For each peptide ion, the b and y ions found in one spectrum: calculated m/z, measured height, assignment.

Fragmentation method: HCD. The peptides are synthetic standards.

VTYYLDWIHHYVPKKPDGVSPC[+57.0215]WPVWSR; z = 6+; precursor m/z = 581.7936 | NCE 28
-----
- 175.119 | 87 [y1]
- 201.123 | 286 [b2]
- 262.151 | 46 [y2]
- 322.679 | 352 [y5++]
- 364.187 | 20 [b3]
- 415.719 | 24 [y6++]
- 448.230 | 512 [y3]
- 527.250 | 17 [b4]
- 544.261 | 14 [y8++]
- 547.299 | 264 [y4]
- 600.307 | 14 [y15+++]
- 644.352 | 999 [y5]
- 719.370 | 12 [b17+++]
- 720.035 | 7 [y18+++]
- 738.377 | 15 [b18+++]
- 746.356 | 30 [b11++]
- 755.361 | 9 [b6]
- 765.721 | 17 [y19+++]
- 771.400 | 12 [b19+++]
- 795.891 | 17 [b12++]
- 800.411 | 37 [b20+++]
- 811.408 | 8 [y20+++]
- 830.431 | 47 [y6]
- 835.909 | 8 [y14++]
- 844.417 | 22 [b13++]
- 886.105 | 8 [b22+++]
- 990.461 | 10 [y7]
- 1021.038 | 13 [b16++]
- 1148.078 | 26 [y19++]
- 1491.706 | 7 [b11]
-----

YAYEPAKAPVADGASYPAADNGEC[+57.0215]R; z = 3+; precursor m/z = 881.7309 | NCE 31
-----
- 175.119 | 21 [y1]
- 235.108 | 151 [b2]
- 335.150 | 66 [y2]
- 398.171 | 111 [b3]
- 446.683 | 4 [y8++]
- 464.192 | 13 [y3]
- 495.209 | 517 [y9++]
- 521.214 | 48 [y4]
- 527.214 | 141 [b4]
- 545.782 | 8 [b10++]
- 576.741 | 77 [y10++]
- 581.301 | 13 [b11++]
- 624.266 | 5 [b5]
- 635.257 | 166 [y5]
- 638.814 | 26 [b12++]
- 667.325 | 70 [b13++]
- 695.304 | 13 [b6]
- 702.843 | 31 [b14++]
- 746.359 | 21 [b15++]
- 750.284 | 95 [y6]
- 821.321 | 144 [y7]
- 875.378 | 6 [y17++]
- 876.417 | 19 [b17++]
- 892.358 | 121 [y8]
- 894.436 | 73 [b8]
- 989.411 | 999 [y9]
- 1058.990 | 20 [y21++]
- 1090.557 | 44 [b10]
- 1152.474 | 68 [y10]
- 1161.594 | 31 [b11]
- 1205.042 | 6 [y23++]
- 1239.506 | 74 [y11]
- 1276.621 | 19 [b12]
- 1310.543 | 7 [y12]
- 1333.642 | 13 [b13]
- 1367.564 | 12 [y13]
- 1404.679 | 17 [b14]
- 1482.591 | 8 [y14]
- 1491.711 | 20 [b15]
- 1553.629 | 4 [y15]
- 1654.775 | 24 [b16]
- 1749.750 | 7 [y17]
-----

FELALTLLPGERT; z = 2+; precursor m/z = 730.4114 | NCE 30
-----
- 276.167 | 42 [y2]
- 277.118 | 661 [b2]
- 390.202 | 384 [b3]
- 405.209 | 7 [y3]
- 461.239 | 229 [b4]
- 462.231 | 64 [y4]
- 559.283 | 999 [y5]
- 574.324 | 52 [b5]
- 672.367 | 467 [y6]
- 675.371 | 61 [b6]
- 785.452 | 350 [y7]
- 788.455 | 44 [b7]
- 886.499 | 672 [y8]
- 901.539 | 14 [b8]
- 999.583 | 357 [y9]
- 1070.620 | 249 [y10]
- 1183.704 | 128 [y11]
- 1312.747 | 5 [y12]
-----

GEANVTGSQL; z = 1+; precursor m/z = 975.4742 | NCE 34
-----
- 187.071 | 845 [b2]
- 258.108 | 582 [b3]
- 260.160 | 424 [y2]
- 347.193 | 229 [y3]
- 372.151 | 860 [b4]
- 404.214 | 86 [y4]
- 471.220 | 999 [b5]
- 505.262 | 556 [y5]
- 572.267 | 501 [b6]
- 604.330 | 110 [y6]
- 629.289 | 205 [b7]
- 716.321 | 198 [b8]
- 844.380 | 77 [b9]
-----

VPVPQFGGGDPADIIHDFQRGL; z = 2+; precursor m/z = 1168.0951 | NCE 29
-----
- 197.128 | 109 [b2]
- 296.197 | 36 [b3]
- 345.224 | 23 [y3]
- 473.283 | 15 [y4]
- 521.308 | 26 [b5]
- 620.352 | 104 [y5]
- 668.377 | 43 [b6]
- 691.365 | 23 [y12++]
- 725.398 | 16 [b7]
- 735.378 | 82 [y6]
- 834.410 | 13 [y16++]
- 839.441 | 11 [b9]
- 872.437 | 135 [y7]
- 907.945 | 89 [y17++]
- 954.468 | 185 [b10]
- 971.974 | 12 [y18++]
- 985.521 | 74 [y8]
- 1020.500 | 999 [y19++]
- 1070.035 | 61 [y20++]
- 1074.037 | 15 [b20++]
- 1098.605 | 100 [y9]
- 1118.561 | 116 [y21++]
- 1122.558 | 12 [b12]
- 1213.632 | 18 [y10]
- 1237.585 | 49 [b13]
- 1350.669 | 15 [b14]
- 1381.722 | 352 [y12]
- 1496.749 | 26 [y13]
- 1553.771 | 15 [y14]
- 1610.792 | 22 [y15]
- 1667.814 | 56 [y16]
- 1814.882 | 31 [y17]
-----

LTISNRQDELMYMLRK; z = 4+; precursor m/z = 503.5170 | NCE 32
-----
- 147.113 | 108 [y1]
- 215.139 | 308 [b2]
- 274.173 | 20 [y4++]
- 303.214 | 41 [y2]
- 355.705 | 161 [y5++]
- 416.298 | 166 [y3]
- 421.225 | 100 [y6++]
- 464.746 | 59 [b8++]
- 477.767 | 38 [y7++]
- 529.267 | 52 [b9++]
- 547.338 | 402 [y4]
- 561.948 | 115 [y13+++]
- 599.643 | 166 [y14+++]
- 633.326 | 105 [y15+++]
- 710.402 | 790 [y5]
- 798.903 | 92 [y12++]
- 841.442 | 405 [y6]
- 842.419 | 999 [y13++]
- 898.961 | 21 [y14++]
- 954.526 | 80 [y7]
- 1057.527 | 112 [b9]
- 1083.569 | 26 [y8]
- 1170.611 | 17 [b10]
-----

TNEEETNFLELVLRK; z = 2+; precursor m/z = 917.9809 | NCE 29
-----
- 147.113 | 75 [y1]
- 216.098 | 803 [b2]
- 303.214 | 303 [y2]
- 345.140 | 567 [b3]
- 416.298 | 515 [y3]
- 474.183 | 372 [b4]
- 515.366 | 526 [y4]
- 566.348 | 23 [y9++]
- 603.226 | 217 [b5]
- 616.872 | 69 [y10++]
- 628.450 | 560 [y5]
- 681.393 | 120 [y11++]
- 704.273 | 113 [b6]
- 745.914 | 248 [y12++]
- 757.493 | 698 [y6]
- 810.436 | 494 [y13++]
- 818.316 | 65 [b7]
- 844.928 | 57 [b14++]
- 867.457 | 213 [y14++]
- 870.577 | 849 [y7]
- 965.385 | 168 [b8]
- 1017.646 | 622 [y8]
- 1078.469 | 48 [b9]
- 1131.688 | 720 [y9]
- 1207.511 | 69 [b10]
- 1232.736 | 999 [y10]
- 1320.595 | 39 [b11]
- 1361.779 | 748 [y11]
- 1419.664 | 30 [b12]
- 1490.821 | 509 [y12]
- 1619.864 | 255 [y13]
- 1688.849 | 22 [b14]
-----

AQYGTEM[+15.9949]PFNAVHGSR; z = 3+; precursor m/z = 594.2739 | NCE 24
-----
- 175.119 | 6 [y1]
- 200.103 | 551 [b2]
- 228.619 | 12 [y4++]
- 262.151 | 5 [y2]
- 278.154 | 6 [y5++]
- 313.672 | 5 [y6++]
- 319.172 | 44 [y3]
- 363.166 | 83 [b3]
- 370.694 | 8 [y7++]
- 420.188 | 10 [b4]
- 444.228 | 2 [y8++]
- 456.231 | 67 [y4]
- 492.754 | 93 [y9++]
- 521.235 | 11 [b5]
- 555.300 | 21 [y5]
- 566.272 | 84 [y10++]
- 626.337 | 21 [y6]
- 630.793 | 61 [y11++]
- 650.278 | 6 [b6]
- 681.317 | 74 [y12++]
- 709.828 | 376 [y13++]
- 731.825 | 2 [b13++]
- 740.380 | 28 [y7]
- 791.359 | 999 [y14++]
- 797.313 | 10 [b7]
- 855.389 | 3 [y15++]
- 887.448 | 5 [y8]
- 984.501 | 80 [y9]
- 1131.536 | 8 [y10]
- 1155.478 | 1 [b10]
- 1226.515 | 2 [b11]
- 1260.579 | 1 [y11]
-----

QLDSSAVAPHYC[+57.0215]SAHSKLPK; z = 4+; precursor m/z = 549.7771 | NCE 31
-----
- 147.113 | 262 [y1]
- 242.150 | 134 [b2]
- 244.166 | 935 [y2]
- 355.221 | 75 [y6++]
- 357.177 | 50 [b3]
- 357.250 | 150 [y3]
- 443.224 | 235 [y11+++]
- 475.575 | 556 [y12+++]
- 499.254 | 266 [y13+++]
- 514.271 | 75 [y9++]
- 532.277 | 152 [y14+++]
- 555.956 | 109 [y15+++]
- 572.377 | 152 [y5]
- 584.966 | 57 [y16+++]
- 595.803 | 258 [y10++]
- 602.278 | 54 [b6]
- 664.332 | 456 [y11++]
- 709.436 | 72 [y6]
- 712.859 | 999 [y12++]
- 748.377 | 432 [y13++]
- 797.912 | 197 [y14++]
- 833.430 | 145 [y15++]
- 867.505 | 52 [y8]
- 876.946 | 108 [y16++]
- 1027.535 | 87 [y9]
-----